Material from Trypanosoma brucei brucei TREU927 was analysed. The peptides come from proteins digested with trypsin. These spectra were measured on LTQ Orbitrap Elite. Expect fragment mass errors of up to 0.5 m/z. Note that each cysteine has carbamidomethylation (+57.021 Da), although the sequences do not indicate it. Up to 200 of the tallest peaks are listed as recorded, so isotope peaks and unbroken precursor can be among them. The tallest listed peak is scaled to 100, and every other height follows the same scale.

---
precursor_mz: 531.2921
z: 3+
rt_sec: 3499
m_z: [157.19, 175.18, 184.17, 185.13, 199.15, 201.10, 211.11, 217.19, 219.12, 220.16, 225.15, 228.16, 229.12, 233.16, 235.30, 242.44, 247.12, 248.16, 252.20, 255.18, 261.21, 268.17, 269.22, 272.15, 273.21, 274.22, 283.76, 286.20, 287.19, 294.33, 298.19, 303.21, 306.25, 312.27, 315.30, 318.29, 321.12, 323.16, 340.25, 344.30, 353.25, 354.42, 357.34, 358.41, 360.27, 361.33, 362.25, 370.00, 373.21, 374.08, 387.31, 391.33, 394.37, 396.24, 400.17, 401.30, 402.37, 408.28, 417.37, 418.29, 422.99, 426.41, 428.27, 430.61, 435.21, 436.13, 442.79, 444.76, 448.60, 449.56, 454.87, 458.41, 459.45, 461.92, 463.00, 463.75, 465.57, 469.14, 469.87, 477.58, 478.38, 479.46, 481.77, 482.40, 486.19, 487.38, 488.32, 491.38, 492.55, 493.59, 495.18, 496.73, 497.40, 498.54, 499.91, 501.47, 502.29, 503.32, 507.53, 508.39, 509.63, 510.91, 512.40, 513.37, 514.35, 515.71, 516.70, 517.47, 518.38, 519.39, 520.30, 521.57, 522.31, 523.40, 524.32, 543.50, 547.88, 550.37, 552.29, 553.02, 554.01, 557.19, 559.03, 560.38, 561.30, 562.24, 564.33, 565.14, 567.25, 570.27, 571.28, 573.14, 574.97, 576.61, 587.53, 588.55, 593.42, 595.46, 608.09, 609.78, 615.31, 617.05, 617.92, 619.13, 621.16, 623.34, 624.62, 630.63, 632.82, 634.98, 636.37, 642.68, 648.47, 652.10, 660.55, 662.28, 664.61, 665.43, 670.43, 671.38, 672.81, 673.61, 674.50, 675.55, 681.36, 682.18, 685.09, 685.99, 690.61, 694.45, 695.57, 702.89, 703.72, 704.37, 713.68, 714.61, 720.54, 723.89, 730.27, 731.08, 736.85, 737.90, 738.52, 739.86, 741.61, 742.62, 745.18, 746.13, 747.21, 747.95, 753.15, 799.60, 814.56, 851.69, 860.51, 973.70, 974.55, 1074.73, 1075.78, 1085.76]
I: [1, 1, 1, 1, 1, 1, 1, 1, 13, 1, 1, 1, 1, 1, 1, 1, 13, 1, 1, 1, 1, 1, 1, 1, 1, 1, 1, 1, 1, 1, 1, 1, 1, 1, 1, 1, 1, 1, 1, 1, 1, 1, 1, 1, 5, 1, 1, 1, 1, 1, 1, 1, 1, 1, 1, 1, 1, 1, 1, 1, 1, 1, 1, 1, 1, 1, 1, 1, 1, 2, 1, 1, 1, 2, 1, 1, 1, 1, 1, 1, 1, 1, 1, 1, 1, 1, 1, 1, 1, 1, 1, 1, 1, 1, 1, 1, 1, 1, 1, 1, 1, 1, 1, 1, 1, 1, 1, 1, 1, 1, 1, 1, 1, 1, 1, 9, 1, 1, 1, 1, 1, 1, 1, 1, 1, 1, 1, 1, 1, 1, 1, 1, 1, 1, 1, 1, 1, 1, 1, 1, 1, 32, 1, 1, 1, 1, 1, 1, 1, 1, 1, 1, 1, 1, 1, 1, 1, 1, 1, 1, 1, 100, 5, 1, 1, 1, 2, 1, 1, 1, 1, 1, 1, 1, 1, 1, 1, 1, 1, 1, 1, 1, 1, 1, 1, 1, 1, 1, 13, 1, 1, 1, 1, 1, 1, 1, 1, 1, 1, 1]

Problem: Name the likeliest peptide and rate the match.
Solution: VFLFYAIDHITPR, 0.99

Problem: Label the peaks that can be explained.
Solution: a(2) at 219.12; b(2) at 247.12; b(3) at 360.27; b(3) M+1 at 361.33; y(11)^3+ at 449.56; y(8)^2+ at 461.92; y(9)^2+ at 543.50; y(10)^2+ at 617.05; y(11)^2+ at 673.61; y(12)^2+ at 747.21